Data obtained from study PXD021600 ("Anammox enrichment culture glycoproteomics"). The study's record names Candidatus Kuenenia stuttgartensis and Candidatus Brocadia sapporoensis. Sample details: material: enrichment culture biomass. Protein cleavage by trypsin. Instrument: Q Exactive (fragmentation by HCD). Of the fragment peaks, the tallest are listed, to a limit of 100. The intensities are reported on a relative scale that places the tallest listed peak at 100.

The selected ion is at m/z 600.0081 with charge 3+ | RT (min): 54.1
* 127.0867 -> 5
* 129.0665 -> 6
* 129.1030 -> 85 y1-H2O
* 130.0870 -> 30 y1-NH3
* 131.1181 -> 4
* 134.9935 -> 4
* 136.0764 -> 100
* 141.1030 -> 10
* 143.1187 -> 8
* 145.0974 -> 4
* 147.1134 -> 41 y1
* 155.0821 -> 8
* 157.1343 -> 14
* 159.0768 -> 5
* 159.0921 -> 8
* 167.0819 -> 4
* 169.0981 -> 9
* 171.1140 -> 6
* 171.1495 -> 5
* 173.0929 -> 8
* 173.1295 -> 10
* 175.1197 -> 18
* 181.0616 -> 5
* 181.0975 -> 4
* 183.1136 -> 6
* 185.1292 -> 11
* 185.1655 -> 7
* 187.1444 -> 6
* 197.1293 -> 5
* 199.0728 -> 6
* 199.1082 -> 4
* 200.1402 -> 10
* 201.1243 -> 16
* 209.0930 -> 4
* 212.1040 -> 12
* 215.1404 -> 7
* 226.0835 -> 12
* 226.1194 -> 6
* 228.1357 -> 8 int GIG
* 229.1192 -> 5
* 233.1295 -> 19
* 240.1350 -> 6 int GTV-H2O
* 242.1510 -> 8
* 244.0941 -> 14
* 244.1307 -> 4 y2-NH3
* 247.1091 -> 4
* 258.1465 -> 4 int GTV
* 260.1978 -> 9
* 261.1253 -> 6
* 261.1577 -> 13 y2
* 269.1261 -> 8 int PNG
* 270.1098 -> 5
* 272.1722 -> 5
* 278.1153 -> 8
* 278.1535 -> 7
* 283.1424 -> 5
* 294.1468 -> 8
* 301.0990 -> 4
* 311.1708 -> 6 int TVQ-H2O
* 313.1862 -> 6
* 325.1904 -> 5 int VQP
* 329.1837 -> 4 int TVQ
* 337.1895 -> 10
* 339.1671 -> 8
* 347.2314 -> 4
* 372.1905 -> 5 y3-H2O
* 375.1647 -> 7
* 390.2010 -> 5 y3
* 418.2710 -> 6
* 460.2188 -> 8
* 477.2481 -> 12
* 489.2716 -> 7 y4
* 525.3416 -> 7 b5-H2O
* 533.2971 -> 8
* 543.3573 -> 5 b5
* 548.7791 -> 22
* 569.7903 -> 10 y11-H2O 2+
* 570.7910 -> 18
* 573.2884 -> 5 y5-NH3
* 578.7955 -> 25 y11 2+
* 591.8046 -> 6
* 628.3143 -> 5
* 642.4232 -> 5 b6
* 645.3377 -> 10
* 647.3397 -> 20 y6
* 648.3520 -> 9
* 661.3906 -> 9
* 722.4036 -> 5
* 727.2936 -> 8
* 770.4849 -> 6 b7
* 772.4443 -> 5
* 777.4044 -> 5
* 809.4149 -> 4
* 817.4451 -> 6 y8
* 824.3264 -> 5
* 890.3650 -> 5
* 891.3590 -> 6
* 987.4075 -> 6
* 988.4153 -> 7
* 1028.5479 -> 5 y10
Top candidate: KLSITVQPNGIGTVENK 99%
Modifications: none | Monoisotopic mass: 1796.9996 Da | Share of listed intensity explained: 33% | Bonds covered: 9 of 16 | Order not fixed by the main ion series: K1-T5, P8-N9, G10-I11, G12-T13